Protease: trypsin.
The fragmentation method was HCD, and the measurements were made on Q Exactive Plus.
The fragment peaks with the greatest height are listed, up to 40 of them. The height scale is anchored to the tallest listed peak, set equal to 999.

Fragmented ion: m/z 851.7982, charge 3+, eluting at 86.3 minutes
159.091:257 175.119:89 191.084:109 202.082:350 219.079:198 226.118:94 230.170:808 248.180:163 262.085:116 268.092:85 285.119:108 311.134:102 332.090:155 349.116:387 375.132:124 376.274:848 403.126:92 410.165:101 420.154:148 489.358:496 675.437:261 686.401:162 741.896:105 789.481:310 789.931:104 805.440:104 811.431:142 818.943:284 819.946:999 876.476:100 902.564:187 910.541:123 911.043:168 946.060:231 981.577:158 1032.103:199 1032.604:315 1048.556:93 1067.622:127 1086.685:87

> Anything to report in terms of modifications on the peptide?
Yes, oxidation on M3, a TMT 6/10/11-plex tag on K11 and a TMT 6/10/11-plex tag on K19.

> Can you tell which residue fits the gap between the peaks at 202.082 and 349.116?
A gap of 147.034 fits methionine (M) with oxidation, residue mass 147.035.

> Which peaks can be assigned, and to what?
376.274 -> y1 +K(tmt), 489.358 -> y2 +L, 675.437 -> y3 +W, 789.481 -> y4 +N, 902.564 -> y5 +L, 1086.685 -> y7 +AL, 910.541 -> y11++, 946.060 -> y12++ +A, 981.577 -> y13++ +A, 1032.103 -> y14++ +T, 1067.622 -> y15++ +A, 202.082 -> b2 +SN, 349.116 -> b3 +M(ox), 420.154 -> b4 +A, 285.119 -> b3-CH4SO, 332.090 -> b3-NH3, 403.126 -> b4-NH3, 191.084 -> internal M(ox)A-CO, 219.079 -> internal M(ox)A, 262.085 -> internal NM(ox), 159.091 -> imm. W, 230.170 -> tag ion, 911.043 -> y11++ M+1, 1032.604 -> y14++ M+1

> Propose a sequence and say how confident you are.
SNM(ox)AATAAFNK(tmt)DALLNWLK(tmt)
Confidence: confident, 99%

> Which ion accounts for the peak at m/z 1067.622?
At m/z 1067.622: y15++, corresponding to the last 15 residues (ATAAFNKDALLNWLK), charge 2+.

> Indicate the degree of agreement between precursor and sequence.
Theory gives m/z 851.8015; the error is then -3.9 ppm.

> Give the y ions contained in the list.
y1, y2, y3, y4, y5, y7, y11, y12, y13, y14 and y15.

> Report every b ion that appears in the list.
b2, b3 and b4.